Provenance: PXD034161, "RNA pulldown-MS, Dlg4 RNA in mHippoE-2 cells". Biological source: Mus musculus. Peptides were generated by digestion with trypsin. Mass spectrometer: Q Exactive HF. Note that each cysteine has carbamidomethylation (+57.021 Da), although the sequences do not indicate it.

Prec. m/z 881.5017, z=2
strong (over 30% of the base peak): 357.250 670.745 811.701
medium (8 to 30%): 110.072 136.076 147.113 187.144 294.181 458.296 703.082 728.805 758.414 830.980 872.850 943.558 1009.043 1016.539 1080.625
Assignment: TPLQELHQMILTPIK
Assignment confidence: highly likely
Chemical formula: C80H136N20O22S
Calculated mass: 1760.9859 Da
Precursor error: +1.7 ppm
Intensity explained: 49%
Labelled peaks: y1 (147.113); y3 (357.250); y4 (458.296); y8 (943.558); y9 (1080.625); y14(2+) (830.980); b3-H2O (294.181); imm(H) (110.072)